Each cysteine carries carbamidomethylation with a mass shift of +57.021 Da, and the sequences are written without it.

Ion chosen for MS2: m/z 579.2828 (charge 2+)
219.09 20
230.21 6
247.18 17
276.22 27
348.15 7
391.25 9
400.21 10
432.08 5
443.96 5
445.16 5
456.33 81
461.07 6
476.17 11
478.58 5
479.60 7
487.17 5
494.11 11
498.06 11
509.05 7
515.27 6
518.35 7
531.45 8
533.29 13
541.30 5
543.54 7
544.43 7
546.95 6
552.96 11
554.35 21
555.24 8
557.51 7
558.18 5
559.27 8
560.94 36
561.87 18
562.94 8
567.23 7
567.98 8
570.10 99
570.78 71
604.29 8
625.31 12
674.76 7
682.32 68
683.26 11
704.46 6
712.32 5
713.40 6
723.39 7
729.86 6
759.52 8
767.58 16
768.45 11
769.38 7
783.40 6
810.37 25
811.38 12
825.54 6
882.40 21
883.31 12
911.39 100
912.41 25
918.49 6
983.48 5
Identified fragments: a2 = 219.09, b2 = 247.18, y2 = 276.22, b3 = 348.15, y3 = 391.25, y8^2 = 456.33, b4 = 476.17, b5-H2O = 515.27, b5 = 533.29, y4 = 554.35, y4 13C = 555.24, precursor-H2O^2 = 570.10, b6 = 604.29, y5 = 625.31, y6 = 682.32, y6 13C = 683.26, y7 = 810.37, y7 13C = 811.38, b8 = 882.40, b8 13C = 883.31, y8 = 911.39, y8 13C = 912.41, b9 = 983.48
Sequence: FVTQGAYDTR
Certainty: 0.99
Other candidates: none
Elemental formula: C51H76N14O17; Mass error: -0.2 ppm; Matched intensity: 61%; Bonds covered: 8 of 9; Measured neutral mass: 1156.551 Da; Order not fixed by the main ion series: F1-V2

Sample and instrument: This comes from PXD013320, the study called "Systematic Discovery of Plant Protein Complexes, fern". Sample species: Ceratopteris richardii. Digested with trypsin. Spectra were acquired on Orbitrap Fusion. Fragments were measured at unit resolution, so match them within 0.5 m/z.